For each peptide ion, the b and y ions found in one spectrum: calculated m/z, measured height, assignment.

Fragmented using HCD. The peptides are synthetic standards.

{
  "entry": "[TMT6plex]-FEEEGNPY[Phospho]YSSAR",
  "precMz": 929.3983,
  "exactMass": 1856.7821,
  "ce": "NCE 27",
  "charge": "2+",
  "productMz": [175.119, 246.156, 333.188, 377.239, 420.220, 506.281, 583.283, 635.324, 764.366, 821.388, 923.366, 935.431, 1037.409, 1094.430, 1223.473, 1275.513, 1352.516, 1438.577, 1481.558, 1683.678],
  "RelativeIntensity": [34, 7, 9, 31, 10, 25, 9, 34, 44, 12, 90, 100, 8, 41, 11, 15, 14, 11, 14, 9],
  "assignment": ["y1", "y2", "y3", "b1", "y4", "b2", "y5", "b3", "b4", "b5", "y7", "b6", "y8", "y9", "y10", "b8", "y11", "b9", "y12", "b12"]
}

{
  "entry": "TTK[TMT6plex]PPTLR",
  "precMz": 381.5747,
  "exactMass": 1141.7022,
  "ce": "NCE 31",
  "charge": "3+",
  "productMz": [175.119, 203.103, 243.655, 288.203, 292.182, 389.251, 428.260, 470.811, 486.303, 521.335, 560.361, 583.356],
  "RelativeIntensity": [29, 6, 14, 5, 47, 8, 2, 39, 93, 8, 20, 100],
  "assignment": ["y1", "b2", "y4++", "y2", "y5++", "y3", "b6++", "y6++", "y4", "y7++", "b3", "y5"]
}

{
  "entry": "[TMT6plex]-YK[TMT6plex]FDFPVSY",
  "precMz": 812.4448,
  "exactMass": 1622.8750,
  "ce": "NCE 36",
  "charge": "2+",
  "productMz": [182.081, 269.113, 393.234, 465.234, 506.797, 580.331, 628.858, 678.392, 721.908, 750.491, 897.560, 1012.587, 1159.655],
  "RelativeIntensity": [3, 3, 2, 3, 100, 28, 26, 12, 4, 2, 1, 17, 5],
  "assignment": ["y1", "y2", "b1", "y4", "b4++", "b5++", "b6++", "b7++", "b8++", "b2", "b3", "b4", "b5"]
}

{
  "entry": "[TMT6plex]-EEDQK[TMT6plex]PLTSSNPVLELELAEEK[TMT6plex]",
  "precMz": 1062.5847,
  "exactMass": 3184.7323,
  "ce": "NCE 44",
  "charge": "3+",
  "productMz": [359.213, 376.276, 488.255, 505.318, 530.808, 544.803, 593.329, 603.282, 634.361, 649.871, 700.395, 701.406, 705.398, 731.341, 743.911, 787.427, 818.482, 844.449, 892.975, 893.985, 942.509, 947.525, 1060.609, 1063.573, 1088.599, 1189.651, 1298.736, 1302.735],
  "RelativeIntensity": [32, 56, 22, 31, 22, 29, 7, 100, 24, 15, 8, 7, 30, 27, 6, 9, 18, 25, 4, 5, 3, 8, 18, 3, 17, 3, 3, 3],
  "assignment": ["b1", "y1", "b2", "y2", "y7++", "b5++", "b6++", "b3", "y3", "b7++", "b8++", "y10++", "y4", "b4", "b9++", "b10++", "y5", "b11++", "b12++", "y14++", "b13++", "y6", "y7", "b15++", "b5", "y8", "b7", "y9"]
}

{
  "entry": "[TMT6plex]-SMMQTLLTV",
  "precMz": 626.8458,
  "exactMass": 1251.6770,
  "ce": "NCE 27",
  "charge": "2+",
  "productMz": [118.086, 219.134, 332.218, 448.243, 579.283, 707.342, 808.389, 921.474, 1034.558],
  "RelativeIntensity": [3, 91, 11, 5, 8, 23, 69, 100, 63],
  "assignment": ["y1", "y2", "y3", "b2", "b3", "b4", "b5", "b6", "b7"]
}

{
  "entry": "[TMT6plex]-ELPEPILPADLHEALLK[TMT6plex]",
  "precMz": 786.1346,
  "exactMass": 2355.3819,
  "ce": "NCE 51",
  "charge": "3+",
  "productMz": [359.213, 376.276, 472.297, 489.360, 569.350, 602.444, 673.481, 698.392, 795.445, 802.524, 908.529, 1021.613],
  "RelativeIntensity": [100, 33, 81, 18, 9, 7, 9, 56, 6, 4, 7, 2],
  "assignment": ["b1", "y1", "b2", "y2", "b3", "y3", "y4", "b4", "b5", "y5", "b6", "b7"]
}

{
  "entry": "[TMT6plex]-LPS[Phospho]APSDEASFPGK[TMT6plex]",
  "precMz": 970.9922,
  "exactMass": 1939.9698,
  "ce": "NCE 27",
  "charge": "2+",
  "productMz": [343.254, 376.276, 433.297, 440.307, 530.350, 607.305, 677.418, 678.343, 764.450, 799.869, 835.488, 964.530, 977.454, 1079.557, 1106.497, 1166.589, 1263.642, 1334.679, 1411.634, 1598.730],
  "RelativeIntensity": [100, 5, 1, 2, 43, 5, 8, 11, 5, 17, 7, 22, 11, 3, 3, 2, 18, 8, 2, 7],
  "assignment": ["b1", "y1", "y2", "b2", "y3", "b3", "y4", "b4", "y5", "y13++", "y6", "y7", "b7", "y8", "b8", "y9", "y10", "y11", "b11", "y13"]
}